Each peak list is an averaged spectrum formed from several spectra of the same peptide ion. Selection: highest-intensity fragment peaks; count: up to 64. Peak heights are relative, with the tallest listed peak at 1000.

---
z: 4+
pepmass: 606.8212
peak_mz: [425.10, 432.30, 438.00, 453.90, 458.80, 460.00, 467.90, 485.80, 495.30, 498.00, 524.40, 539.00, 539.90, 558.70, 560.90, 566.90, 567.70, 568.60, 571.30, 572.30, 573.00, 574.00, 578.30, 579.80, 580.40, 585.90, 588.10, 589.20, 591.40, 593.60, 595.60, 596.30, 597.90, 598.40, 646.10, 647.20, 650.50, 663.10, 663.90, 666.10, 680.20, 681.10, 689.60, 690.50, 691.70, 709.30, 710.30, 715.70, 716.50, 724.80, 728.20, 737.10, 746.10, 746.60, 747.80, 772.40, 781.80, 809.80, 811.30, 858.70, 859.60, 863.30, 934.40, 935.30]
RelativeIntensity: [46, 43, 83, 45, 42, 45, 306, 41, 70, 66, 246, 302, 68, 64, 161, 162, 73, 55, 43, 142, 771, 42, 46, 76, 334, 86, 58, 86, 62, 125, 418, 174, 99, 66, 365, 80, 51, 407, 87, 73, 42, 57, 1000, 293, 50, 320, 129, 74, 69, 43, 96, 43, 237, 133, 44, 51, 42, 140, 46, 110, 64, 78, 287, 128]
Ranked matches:
1. DHVEDLPGALSTLSDLHAHKLR, 99%
Elemental formula: C105H170N32O34; Share of listed intensity explained: 55%; Bonds covered: 10 of 21; Organism: Rattus norvegicus; Stretches of unproven order: D1-D5, S14-D15, L16-R22
Fragment assignments:
438.00 → y7++
467.90 → b9++
524.40 → b10++
539.00 → y9++
573.00 → y16+++
595.60 → y10++
596.30 → b5+
646.10 → y11++
689.60 → y12++
709.30 → b6+
710.30 → b6+ M+1
746.10 → y13++
809.80 → y15++
858.70 → y16++
863.30 → b8+
934.40 → b9+
935.30 → b9+ M+1

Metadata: The sample material stems from Rattus norvegicus. Acquired with CID fragmentation. Low-resolution MS/MS; allow 0.5 m/z on fragment masses.